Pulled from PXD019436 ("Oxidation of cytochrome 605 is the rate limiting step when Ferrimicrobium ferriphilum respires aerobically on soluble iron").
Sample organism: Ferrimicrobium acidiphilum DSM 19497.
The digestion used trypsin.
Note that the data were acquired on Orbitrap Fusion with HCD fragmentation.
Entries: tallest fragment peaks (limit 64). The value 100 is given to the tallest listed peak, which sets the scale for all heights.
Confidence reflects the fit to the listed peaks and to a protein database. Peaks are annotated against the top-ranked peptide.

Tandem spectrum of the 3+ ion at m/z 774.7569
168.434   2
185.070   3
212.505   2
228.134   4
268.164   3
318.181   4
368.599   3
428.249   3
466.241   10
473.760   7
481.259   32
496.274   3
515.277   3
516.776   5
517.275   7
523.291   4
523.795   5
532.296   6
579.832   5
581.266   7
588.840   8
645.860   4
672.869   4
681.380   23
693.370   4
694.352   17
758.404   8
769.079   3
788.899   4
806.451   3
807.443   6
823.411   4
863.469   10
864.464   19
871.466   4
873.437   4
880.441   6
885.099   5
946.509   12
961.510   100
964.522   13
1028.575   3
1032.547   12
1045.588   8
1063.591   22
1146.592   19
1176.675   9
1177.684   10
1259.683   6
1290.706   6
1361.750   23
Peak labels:
466.241 y4
581.266 y5 +D
694.352 y6 +I
807.443 y7 +L
864.464 y8 +G
961.510 y9 +P
481.259 y9²⁺
1032.547 y10 +A
516.776 y10²⁺
1146.592 y11 +N
1259.683 y12 +L
693.370 b7
863.469 b9 +GI
964.522 b10 +T
1063.591 b11 +V
532.296 b11²⁺
1176.675 b12 +L
588.840 b12²⁺
1290.706 b13 +N
645.860 b13²⁺
1361.750 b14 +A
681.380 b14²⁺
946.509 b10-H2O
473.760 b10-H2O²⁺
1045.588 b11-H2O
523.291 b11-H2O²⁺
579.832 b12-H2O²⁺
672.869 b14-NH3²⁺
806.451 b17-NH3²⁺
769.079 p-NH3³⁺
228.134 int(LN)
268.164 int(PGL)
428.249 int(TVLN)
496.274 int(PGLID)
523.795 b11-H2O²⁺ M+1
1177.684 b12 M+1
Proposed sequence: SGLALNHGITVLNAPGLIDAGYR (0.99)
Share of listed intensity explained: 88% | Bond coverage: 12 of 22 | Taxon: Ferrimicrobium acidiphilum